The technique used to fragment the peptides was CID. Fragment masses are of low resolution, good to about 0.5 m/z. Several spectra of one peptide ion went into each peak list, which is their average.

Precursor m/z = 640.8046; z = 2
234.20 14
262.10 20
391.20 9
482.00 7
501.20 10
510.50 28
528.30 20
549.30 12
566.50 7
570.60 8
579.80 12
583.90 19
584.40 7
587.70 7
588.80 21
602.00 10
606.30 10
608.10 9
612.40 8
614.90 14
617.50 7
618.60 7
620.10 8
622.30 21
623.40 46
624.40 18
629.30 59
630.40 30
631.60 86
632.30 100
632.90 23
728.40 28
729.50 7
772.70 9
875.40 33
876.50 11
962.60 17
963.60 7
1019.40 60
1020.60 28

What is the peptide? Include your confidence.
NFGSFVTHESR [99%]

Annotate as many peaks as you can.
234.20 a2 | 262.10 y2 or b2 | 391.20 y3 | 482.00 y8++ | 501.20 y9-H2O++ or b9-H2O++ | 510.50 y9++ or b9++ | 528.30 y4 | 583.90 y10++ | 629.30 y5 | 630.40 y5 M+1 | 631.60 parent-H2O++ | 728.40 y6 | 729.50 y6 M+1 | 875.40 y7 | 876.50 y7 M+1 | 962.60 y8 | 963.60 y8 M+1 | 1019.40 y9 or b9

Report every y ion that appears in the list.
y3, y4, y5, y6, y7, y8 and y10.